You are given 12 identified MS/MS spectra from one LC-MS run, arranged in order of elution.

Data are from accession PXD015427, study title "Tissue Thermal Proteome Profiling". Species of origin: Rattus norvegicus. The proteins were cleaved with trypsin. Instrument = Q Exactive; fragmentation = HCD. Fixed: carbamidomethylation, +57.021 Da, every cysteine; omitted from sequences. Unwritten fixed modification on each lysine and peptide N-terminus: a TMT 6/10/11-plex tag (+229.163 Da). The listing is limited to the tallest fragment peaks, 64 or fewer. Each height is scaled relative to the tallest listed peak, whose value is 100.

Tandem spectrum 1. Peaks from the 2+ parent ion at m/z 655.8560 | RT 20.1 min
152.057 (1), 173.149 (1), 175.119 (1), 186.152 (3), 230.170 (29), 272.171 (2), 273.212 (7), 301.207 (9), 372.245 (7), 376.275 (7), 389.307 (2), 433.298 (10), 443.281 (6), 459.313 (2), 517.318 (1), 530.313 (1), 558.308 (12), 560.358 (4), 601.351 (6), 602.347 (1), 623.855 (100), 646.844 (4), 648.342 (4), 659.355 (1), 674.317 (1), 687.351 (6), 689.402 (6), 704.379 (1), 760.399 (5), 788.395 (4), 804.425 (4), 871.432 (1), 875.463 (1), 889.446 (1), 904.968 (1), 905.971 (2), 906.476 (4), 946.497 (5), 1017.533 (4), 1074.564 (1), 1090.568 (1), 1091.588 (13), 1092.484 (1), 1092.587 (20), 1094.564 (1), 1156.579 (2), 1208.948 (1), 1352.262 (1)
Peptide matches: {"AAADETM(ox)K": "99%"}
Ions assigned: 376.275 = y1 +K, 301.207 = b1 +A, 372.245 = b2 +A, 443.281 = b3 +A, 558.308 = b4 +D, 687.351 = b5 +E, 788.395 = b6 +T, 459.313 = y2-CH4SO, 560.358 = y3-CH4SO, 689.402 = y4-CH4SO, 804.425 = y5-CH4SO, 875.463 = y6-CH4SO, 946.497 = y7-CH4SO, 871.432 = b7-CH4SO, 273.212 = a1, 530.313 = a4, 659.355 = a5, 760.399 = a6, 623.855 = p-CH4SO++, 646.844 = p-H2O++, 230.170 = tag ion

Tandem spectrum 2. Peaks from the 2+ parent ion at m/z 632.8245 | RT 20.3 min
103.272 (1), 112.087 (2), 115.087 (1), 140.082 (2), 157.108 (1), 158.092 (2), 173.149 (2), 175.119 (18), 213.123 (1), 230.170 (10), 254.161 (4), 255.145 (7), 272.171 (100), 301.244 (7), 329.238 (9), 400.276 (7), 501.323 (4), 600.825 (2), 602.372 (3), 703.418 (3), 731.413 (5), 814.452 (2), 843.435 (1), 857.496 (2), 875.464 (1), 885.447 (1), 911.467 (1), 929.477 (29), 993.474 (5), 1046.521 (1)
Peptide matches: {"VATTEM(ox)DPR": "99%"}
Ions assigned: 175.119 = y1 +R, 272.171 = y2 +P, 329.238 = b1 +V, 400.276 = b2 +A, 501.323 = b3 +T, 602.372 = b4 +T, 731.413 = b5 +E, 993.474 = b7 +M(ox)D, 157.108 = y1-H2O, 158.092 = y1-NH3, 254.161 = y2-H2O, 255.145 = y2-NH3, 814.452 = b6-CH4SO, 929.477 = b7-CH4SO, 301.244 = a1, 703.418 = a5, 600.825 = p-CH4SO++, 112.087 = immonium R-NH3, 230.170 = tag ion

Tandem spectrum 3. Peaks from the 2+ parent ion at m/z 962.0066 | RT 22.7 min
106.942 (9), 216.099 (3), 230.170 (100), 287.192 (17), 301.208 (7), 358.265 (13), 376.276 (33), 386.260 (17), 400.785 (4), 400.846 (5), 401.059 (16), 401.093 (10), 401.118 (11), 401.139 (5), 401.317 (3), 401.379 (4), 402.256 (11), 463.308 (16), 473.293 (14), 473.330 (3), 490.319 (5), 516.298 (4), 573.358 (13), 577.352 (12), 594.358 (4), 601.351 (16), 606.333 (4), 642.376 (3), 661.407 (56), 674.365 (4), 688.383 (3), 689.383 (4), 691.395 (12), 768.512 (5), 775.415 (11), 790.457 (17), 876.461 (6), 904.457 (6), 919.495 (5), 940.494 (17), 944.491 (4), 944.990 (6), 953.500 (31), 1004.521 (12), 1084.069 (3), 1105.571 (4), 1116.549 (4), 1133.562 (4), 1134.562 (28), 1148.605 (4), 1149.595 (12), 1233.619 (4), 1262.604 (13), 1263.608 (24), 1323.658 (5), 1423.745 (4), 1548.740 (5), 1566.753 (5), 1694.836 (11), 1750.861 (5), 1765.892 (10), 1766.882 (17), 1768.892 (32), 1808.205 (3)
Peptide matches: {"GVSQSSTQEEPTSK": "99%"}
Ions assigned: 376.276 = y1 +K, 463.308 = y2 +S, 661.407 = y4 +PT, 790.457 = y5 +E, 919.495 = y6 +E, 1148.605 = y8 +TQ, 287.192 = b1 +G, 386.260 = b2 +V, 473.293 = b3 +S, 601.351 = b4 +Q, 688.383 = b5 +S, 775.415 = b6 +S, 876.461 = b7 +T, 1004.521 = b8 +Q, 1133.562 = b9 +E, 1262.604 = b10 +E, 358.265 = a2, 573.358 = a4, 1105.571 = a9, 953.500 = p-NH3++, 230.170 = tag ion

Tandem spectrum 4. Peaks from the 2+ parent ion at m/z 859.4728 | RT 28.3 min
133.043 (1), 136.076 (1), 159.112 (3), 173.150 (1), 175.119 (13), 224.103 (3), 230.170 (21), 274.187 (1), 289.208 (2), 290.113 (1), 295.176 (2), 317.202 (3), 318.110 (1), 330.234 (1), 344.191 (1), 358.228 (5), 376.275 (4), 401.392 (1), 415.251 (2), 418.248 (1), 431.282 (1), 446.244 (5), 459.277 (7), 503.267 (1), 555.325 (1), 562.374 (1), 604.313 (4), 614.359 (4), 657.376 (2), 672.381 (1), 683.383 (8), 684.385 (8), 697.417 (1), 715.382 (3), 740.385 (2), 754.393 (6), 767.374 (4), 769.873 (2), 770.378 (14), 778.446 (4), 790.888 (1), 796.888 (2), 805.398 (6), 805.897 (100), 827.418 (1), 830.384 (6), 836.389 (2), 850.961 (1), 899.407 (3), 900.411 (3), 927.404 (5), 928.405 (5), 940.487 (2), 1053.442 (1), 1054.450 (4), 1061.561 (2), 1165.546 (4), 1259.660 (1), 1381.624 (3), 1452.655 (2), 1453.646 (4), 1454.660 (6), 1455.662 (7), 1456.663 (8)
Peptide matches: {"QTPTPADSESVK": "90%"}
Ions assigned: 376.275 = y1 +K, 562.374 = y3 +SV, 778.446 = y5 +SE, 1061.561 = y8 +PAD, 1259.660 = y10 +PT, 358.228 = b1 +Q, 459.277 = b2 +T, 657.376 = b4 +PT, 940.487 = b7 +PAD, 330.234 = a1, 431.282 = a2, 850.961 = p-NH3++, 230.170 = tag ion

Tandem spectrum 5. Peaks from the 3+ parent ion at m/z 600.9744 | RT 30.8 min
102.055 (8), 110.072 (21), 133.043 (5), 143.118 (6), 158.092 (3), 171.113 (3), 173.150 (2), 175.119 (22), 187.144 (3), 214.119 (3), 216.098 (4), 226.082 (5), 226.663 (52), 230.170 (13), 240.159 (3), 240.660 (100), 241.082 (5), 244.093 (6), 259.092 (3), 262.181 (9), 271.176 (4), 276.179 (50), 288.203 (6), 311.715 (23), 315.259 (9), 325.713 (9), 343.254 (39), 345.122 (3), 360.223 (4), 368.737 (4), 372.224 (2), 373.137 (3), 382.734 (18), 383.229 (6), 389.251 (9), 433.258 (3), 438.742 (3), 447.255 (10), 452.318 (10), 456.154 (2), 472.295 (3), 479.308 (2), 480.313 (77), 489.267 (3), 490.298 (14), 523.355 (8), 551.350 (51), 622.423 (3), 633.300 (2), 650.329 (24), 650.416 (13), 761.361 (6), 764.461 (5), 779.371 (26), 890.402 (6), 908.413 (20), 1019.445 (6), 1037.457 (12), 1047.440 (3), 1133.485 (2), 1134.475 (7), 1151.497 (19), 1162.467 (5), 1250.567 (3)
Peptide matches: {"LHAVNEEECTTLR": "99%"}
Ions assigned: 175.119 = y1 +R, 288.203 = y2 +L, 389.251 = y3 +T, 490.298 = y4 +T, 650.329 = y5 +C, 779.371 = y6 +E, 908.413 = y7 +E, 1037.457 = y8 +E, 1151.497 = y9 +N, 1250.567 = y10 +V, 343.254 = b1 +L, 480.313 = b2 +H, 240.660 = b2++, 551.350 = b3 +A, 276.179 = b3++, 650.416 = b4 +V, 325.713 = b4++, 764.461 = b5 +N, 382.734 = b5++, 447.255 = b6++ +E, 158.092 = y1-NH3, 271.176 = y2-NH3, 372.224 = y3-NH3, 633.300 = y5-NH3, 761.361 = y6-H2O, 890.402 = y7-H2O, 1019.445 = y8-H2O, 1133.485 = y9-H2O, 1134.475 = y9-NH3, 438.742 = b6-NH3++, 315.259 = a1, 452.318 = a2, 523.355 = a3, 622.423 = a4, 143.118 = AV-CO internal, 171.113 = AV internal, 214.119 = VN internal, 216.098 = NE-CO internal, 226.082 = NE-H2O internal, 241.082 = EE-H2O internal, 244.093 = NE internal, 259.092 = EE internal, 373.137 = NEE internal, 102.055 = immonium E, 110.072 = immonium H, 133.043 = immonium C(cam), 230.170 = tag ion

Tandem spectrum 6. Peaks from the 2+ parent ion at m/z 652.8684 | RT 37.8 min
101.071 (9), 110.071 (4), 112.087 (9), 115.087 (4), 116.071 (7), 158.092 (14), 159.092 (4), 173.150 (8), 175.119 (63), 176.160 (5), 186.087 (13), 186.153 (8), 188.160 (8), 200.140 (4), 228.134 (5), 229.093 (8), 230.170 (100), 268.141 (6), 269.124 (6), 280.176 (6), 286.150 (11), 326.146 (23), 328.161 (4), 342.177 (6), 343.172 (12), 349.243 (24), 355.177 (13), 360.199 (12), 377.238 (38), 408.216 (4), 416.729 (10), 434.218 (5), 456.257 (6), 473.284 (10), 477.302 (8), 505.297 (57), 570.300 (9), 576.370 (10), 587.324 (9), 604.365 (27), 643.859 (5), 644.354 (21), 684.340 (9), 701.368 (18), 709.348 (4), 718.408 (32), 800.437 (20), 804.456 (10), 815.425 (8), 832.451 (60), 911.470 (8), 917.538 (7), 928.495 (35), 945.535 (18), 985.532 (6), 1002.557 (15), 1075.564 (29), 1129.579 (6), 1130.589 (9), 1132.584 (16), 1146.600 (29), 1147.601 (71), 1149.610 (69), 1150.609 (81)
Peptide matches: {"FQVNNLGQR": "99%"}
Ions assigned: 175.119 = y1 +R, 360.199 = y3 +GQ, 473.284 = y4 +L, 587.324 = y5 +N, 701.368 = y6 +N, 800.437 = y7 +V, 928.495 = y8 +Q, 377.238 = b1 +F, 505.297 = b2 +Q, 604.365 = b3 +V, 718.408 = b4 +N, 832.451 = b5 +N, 945.535 = b6 +L, 1002.557 = b7 +G, 158.092 = y1-NH3, 286.150 = y2-NH3, 343.172 = y3-NH3, 456.257 = y4-NH3, 570.300 = y5-NH3, 684.340 = y6-NH3, 911.470 = y8-NH3, 815.425 = b5-NH3, 985.532 = b7-NH3, 349.243 = a1, 477.302 = a2, 576.370 = a3, 804.456 = a5, 917.538 = a6, 643.859 = p-H2O++, 644.354 = p-NH3++, 186.087 = GQ internal, 200.140 = QV-CO internal, 228.134 = QV internal, 229.093 = NN internal, 328.161 = VNN internal, 342.177 = QVN internal, 101.071 = immonium Q, 112.087 = immonium R-NH3, 230.170 = tag ion

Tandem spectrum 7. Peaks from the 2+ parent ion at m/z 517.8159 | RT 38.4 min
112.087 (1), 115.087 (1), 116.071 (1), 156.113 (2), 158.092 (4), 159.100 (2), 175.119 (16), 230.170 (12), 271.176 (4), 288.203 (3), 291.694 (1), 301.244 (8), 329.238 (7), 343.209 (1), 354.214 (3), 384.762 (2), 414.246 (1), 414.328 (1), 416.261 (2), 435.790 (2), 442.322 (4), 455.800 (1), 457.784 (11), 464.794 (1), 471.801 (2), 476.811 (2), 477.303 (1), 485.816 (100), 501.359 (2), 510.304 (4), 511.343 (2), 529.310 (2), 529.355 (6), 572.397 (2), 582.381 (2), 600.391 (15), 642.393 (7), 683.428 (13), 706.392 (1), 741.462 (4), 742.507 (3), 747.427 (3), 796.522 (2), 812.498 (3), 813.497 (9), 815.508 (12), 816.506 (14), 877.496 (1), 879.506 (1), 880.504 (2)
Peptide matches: {"VLSAM(ox)IR": "99%"}
Ions assigned: 175.119 = y1 +R, 288.203 = y2 +I, 706.392 = y6, 329.238 = b1 +V, 442.322 = b2 +L, 529.355 = b3 +S, 600.391 = b4 +A, 747.427 = b5 +M(ox), 158.092 = y1-NH3, 271.176 = y2-NH3, 529.310 = y5-CH4SO, 642.393 = y6-CH4SO, 511.343 = b3-H2O, 582.381 = b4-H2O, 683.428 = b5-CH4SO, 301.244 = a1, 414.328 = a2, 501.359 = a3, 572.397 = a4, 485.816 = p-CH4SO++, 112.087 = immonium R-NH3, 230.170 = tag ion

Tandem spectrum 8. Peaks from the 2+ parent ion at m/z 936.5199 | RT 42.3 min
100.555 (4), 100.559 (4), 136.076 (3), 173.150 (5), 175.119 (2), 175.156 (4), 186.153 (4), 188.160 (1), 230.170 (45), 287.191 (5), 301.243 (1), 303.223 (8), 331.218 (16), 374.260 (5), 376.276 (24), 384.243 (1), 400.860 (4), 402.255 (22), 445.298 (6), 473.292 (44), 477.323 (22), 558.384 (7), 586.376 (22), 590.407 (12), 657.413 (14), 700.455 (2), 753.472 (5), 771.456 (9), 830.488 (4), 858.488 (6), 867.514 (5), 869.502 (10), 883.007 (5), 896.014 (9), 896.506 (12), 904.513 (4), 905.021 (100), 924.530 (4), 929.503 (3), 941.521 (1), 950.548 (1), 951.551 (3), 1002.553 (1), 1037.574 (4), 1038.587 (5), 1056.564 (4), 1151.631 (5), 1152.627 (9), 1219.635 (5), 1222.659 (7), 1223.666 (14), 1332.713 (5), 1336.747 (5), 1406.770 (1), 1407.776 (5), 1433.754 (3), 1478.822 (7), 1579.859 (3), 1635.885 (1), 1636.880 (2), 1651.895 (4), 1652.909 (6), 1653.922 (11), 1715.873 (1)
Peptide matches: {"TAAIANSM(ox)NYLTK": "99%"}
Ions assigned: 376.276 = y1 +K, 477.323 = y2 +T, 590.407 = y3 +L, 753.472 = y4 +Y, 867.514 = y5 +N, 331.218 = b1 +T, 402.255 = b2 +A, 473.292 = b3 +A, 586.376 = b4 +I, 657.413 = b5 +A, 771.456 = b6 +N, 858.488 = b7 +S, 950.548 = y6-CH4SO, 1151.631 = y8-CH4SO, 1222.659 = y9-CH4SO, 384.243 = b2-H2O, 941.521 = b8-CH4SO, 303.223 = a1, 374.260 = a2, 445.298 = a3, 558.384 = a4, 830.488 = a7, 904.513 = p-CH4SO++, 136.076 = immonium Y, 230.170 = tag ion

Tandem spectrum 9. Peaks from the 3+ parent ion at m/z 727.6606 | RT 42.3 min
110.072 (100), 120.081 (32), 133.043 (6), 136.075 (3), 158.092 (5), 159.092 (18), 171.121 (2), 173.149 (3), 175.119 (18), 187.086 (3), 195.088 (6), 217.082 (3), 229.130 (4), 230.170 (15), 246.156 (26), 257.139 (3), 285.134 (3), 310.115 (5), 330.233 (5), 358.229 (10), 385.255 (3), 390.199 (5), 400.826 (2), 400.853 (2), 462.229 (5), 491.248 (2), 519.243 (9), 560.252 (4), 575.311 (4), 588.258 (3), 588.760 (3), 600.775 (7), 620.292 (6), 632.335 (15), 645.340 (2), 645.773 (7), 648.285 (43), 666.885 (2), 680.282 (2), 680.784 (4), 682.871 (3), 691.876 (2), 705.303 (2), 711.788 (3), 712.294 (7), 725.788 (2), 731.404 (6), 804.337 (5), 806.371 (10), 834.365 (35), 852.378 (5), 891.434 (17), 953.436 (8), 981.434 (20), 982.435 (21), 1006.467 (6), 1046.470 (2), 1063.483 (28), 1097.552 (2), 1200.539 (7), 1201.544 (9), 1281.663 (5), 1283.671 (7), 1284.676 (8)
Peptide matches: {"CEEWFHGDCVGISEAR": "99%"}
Ions assigned: 175.119 = y1 +R, 246.156 = y2 +A, 462.229 = y4 +SE, 575.311 = y5 +I, 632.335 = y6 +G, 731.404 = y7 +V, 891.434 = y8 +C, 1006.467 = y9 +D, 1063.483 = y10 +G, 1200.539 = y11 +H, 600.775 = y11++, 390.199 = b1 +C, 519.243 = b2 +E, 648.285 = b3 +E, 834.365 = b4 +W, 981.434 = b5 +F, 588.258 = b7++ +HG, 645.773 = b8++ +D, 725.788 = b9++ +C, 158.092 = y1-NH3, 229.130 = y2-NH3, 491.248 = a2, 620.292 = a3, 806.371 = a4, 953.436 = a5, 195.088 = HG internal, 217.082 = SE internal, 257.139 = FH-CO internal, 285.134 = FH internal, 310.115 = HGD internal, 110.072 = immonium H, 120.081 = immonium F, 133.043 = immonium C(cam), 159.092 = immonium W, 230.170 = tag ion, 588.760 = b7++ iso1, 982.435 = b5 iso1, 1201.544 = y11 iso1

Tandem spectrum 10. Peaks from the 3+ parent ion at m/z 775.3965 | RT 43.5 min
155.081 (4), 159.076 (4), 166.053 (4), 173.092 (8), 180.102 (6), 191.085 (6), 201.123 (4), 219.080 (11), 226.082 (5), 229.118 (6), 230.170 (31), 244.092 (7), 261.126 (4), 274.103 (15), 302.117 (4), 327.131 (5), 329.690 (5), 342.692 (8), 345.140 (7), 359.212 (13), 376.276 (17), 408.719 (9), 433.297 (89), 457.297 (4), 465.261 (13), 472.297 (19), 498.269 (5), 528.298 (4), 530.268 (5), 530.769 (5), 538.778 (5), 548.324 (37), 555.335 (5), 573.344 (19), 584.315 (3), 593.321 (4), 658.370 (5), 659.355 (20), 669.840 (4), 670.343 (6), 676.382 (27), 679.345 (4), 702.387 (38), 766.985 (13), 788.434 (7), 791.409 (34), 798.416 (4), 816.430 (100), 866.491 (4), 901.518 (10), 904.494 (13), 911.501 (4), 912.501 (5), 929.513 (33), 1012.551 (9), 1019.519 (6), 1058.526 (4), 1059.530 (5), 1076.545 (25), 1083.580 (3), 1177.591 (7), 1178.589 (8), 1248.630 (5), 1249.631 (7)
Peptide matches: {"EITENLM(ox)ATGDLDQDGK": "99%"}
Ions assigned: 376.276 = y1 +K, 433.297 = y2 +G, 548.324 = y3 +D, 676.382 = y4 +Q, 791.409 = y5 +D, 904.494 = y6 +L, 1019.519 = y7 +D, 538.778 = y8++ +G, 1177.591 = y9 +T, 359.212 = b1 +E, 472.297 = b2 +I, 573.344 = b3 +T, 702.387 = b4 +E, 816.430 = b5 +N, 929.513 = b6 +L, 1076.545 = b7 +M(ox), 1248.630 = b9 +AT, 658.370 = y4-H2O, 659.355 = y4-NH3, 329.690 = y4-H2O++, 555.335 = b3-H2O, 798.416 = b5-H2O, 911.501 = b6-H2O, 1012.551 = b7-CH4SO, 1059.530 = b7-NH3, 788.434 = a5, 901.518 = a6, 155.081 = AT-H2O internal, 159.076 = TG internal, 173.092 = AT internal, 191.085 = M(ox)A-CO internal, 201.123 = DL-CO internal, 219.080 = M(ox)A internal, 226.082 = EN-H2O internal, 229.118 = DL internal, 244.092 = EN internal, 261.126 = LM(ox) internal, 274.103 = TGD internal, 327.131 = TEN-H2O internal, 345.140 = TEN internal, 230.170 = tag ion, 1178.589 = y9 iso1

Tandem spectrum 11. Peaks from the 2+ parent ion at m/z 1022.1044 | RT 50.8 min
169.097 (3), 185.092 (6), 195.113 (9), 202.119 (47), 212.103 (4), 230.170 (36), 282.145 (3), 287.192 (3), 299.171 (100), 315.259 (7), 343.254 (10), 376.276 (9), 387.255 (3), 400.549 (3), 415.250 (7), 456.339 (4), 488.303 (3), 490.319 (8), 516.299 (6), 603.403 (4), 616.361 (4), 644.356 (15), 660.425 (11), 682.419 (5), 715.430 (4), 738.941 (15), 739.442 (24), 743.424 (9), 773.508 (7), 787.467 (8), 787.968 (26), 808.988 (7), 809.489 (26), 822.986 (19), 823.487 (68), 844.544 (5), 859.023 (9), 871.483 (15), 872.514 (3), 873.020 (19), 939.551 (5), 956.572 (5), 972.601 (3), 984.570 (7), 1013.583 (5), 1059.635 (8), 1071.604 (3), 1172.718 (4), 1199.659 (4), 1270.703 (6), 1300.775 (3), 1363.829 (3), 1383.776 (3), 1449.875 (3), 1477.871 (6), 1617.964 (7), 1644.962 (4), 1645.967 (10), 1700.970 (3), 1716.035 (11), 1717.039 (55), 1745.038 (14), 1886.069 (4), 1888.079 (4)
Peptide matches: {"GQTQVQISQALGLNK": "99%"}
Ions assigned: 376.276 = y1 +K, 490.319 = y2 +N, 603.403 = y3 +L, 660.425 = y4 +G, 773.508 = y5 +L, 844.544 = y6 +A, 972.601 = y7 +Q, 1059.635 = y8 +S, 1172.718 = y9 +I, 1300.775 = y10 +Q, 287.192 = b1 +G, 415.250 = b2 +Q, 516.299 = b3 +T, 644.356 = b4 +Q, 743.424 = b5 +V, 871.483 = b6 +Q, 984.570 = b7 +I, 1071.604 = b8 +S, 1199.659 = b9 +Q, 1270.703 = b10 +A, 1383.776 = b11 +L, 387.255 = a2, 488.303 = a3, 616.361 = a4, 715.430 = a5, 956.572 = a7, 1013.583 = p-NH3++, 230.170 = tag ion

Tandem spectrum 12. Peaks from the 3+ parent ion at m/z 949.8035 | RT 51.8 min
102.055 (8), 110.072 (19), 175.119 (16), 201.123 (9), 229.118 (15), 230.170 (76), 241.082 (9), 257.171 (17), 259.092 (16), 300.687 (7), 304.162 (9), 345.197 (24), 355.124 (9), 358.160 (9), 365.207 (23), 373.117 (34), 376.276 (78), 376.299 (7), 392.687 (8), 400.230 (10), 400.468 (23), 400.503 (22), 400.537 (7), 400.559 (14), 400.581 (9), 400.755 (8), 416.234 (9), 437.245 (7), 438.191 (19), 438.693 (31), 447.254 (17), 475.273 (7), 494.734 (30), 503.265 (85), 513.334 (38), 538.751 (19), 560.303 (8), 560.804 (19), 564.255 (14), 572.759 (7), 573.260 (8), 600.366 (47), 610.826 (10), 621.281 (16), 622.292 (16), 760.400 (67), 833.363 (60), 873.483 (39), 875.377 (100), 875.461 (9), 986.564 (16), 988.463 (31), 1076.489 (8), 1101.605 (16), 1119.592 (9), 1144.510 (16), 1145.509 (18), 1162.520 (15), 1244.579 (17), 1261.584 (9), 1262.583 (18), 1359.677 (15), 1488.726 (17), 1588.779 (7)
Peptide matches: {"DASPCDLSSVVEEENLICSHK": "99%"}
Ions assigned: 376.276 = y1 +K, 513.334 = y2 +H, 257.171 = y2++, 600.366 = y3 +S, 300.687 = y3++, 760.400 = y4 +C, 873.483 = y5 +I, 437.245 = y5++, 986.564 = y6 +L, 345.197 = b1 +D, 416.234 = b2 +A, 503.265 = b3 +S, 875.377 = b6 +PCD, 988.463 = b7 +L, 1162.520 = b9 +SS, 1261.584 = b10 +V, 1144.510 = b9-H2O, 475.273 = a3, 201.123 = LS internal, 229.118 = DL internal, 241.082 = EE-H2O internal, 259.092 = EE internal, 358.160 = VEE internal, 373.117 = PCD internal, 102.055 = immonium E, 110.072 = immonium H, 230.170 = tag ion, 1145.509 = b9-H2O iso1